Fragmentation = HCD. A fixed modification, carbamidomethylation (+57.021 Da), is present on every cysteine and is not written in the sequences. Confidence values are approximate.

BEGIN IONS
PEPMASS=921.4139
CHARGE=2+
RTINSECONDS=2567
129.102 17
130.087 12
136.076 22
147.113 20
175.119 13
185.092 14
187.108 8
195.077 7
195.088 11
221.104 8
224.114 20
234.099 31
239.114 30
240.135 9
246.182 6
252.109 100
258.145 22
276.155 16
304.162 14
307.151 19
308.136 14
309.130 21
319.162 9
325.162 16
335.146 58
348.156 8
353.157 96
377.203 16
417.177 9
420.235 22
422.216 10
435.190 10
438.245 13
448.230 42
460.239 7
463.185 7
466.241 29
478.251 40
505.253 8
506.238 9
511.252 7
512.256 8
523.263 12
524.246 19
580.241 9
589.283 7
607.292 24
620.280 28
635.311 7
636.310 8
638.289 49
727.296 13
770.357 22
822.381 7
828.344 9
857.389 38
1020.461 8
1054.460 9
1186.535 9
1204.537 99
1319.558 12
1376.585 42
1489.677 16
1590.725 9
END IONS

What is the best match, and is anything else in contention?
GGHTLGDPSYSYETTEK
Confidence: confident

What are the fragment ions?
m/z 129.102: y1-H2O
m/z 130.087: y1-NH3
m/z 136.076: Y immonium
m/z 147.113: y1
m/z 185.092: PS internal
m/z 195.088: GH internal
m/z 221.104: HT-H2O internal
m/z 224.114: a3
m/z 234.099: b3-H2O
m/z 239.114: HT internal
m/z 252.109: b3
m/z 258.145: y2-H2O
m/z 276.155: y2
m/z 325.162: a4
m/z 335.146: b4-H2O
m/z 348.156: PSY internal
m/z 353.157: b4
m/z 377.203: y3
m/z 435.190: PSYS internal
m/z 438.245: a5
m/z 448.230: b5-H2O
m/z 460.239: y4-H2O
m/z 463.185: DPSY internal
m/z 466.241: b5
m/z 478.251: y4
m/z 505.253: b6-H2O
m/z 523.263: b6
m/z 589.283: y5-H2O
m/z 607.292: y5
m/z 620.280: b7-H2O
m/z 638.289: b7
m/z 727.296: PSYSYE internal
m/z 770.357: y6
m/z 822.381: b9
m/z 857.389: y7
m/z 1020.461: y8
m/z 1054.460: b11-H2O
m/z 1186.535: y10-H2O
m/z 1204.537: y10
m/z 1319.558: y11
m/z 1376.585: y12
m/z 1489.677: y13
m/z 1590.725: y14

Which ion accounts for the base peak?
The peak at m/z 252.109 belongs to b3, i.e. the first 3 residues (GGH), charge 1+.

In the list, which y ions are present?
y1, y2, y3, y4, y5, y6, y7, y8, y10, y11, y12, y13 and y14.

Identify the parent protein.
Microtubule-associated protein 1B (MAP1B, P46821), residues 1997 to 2013.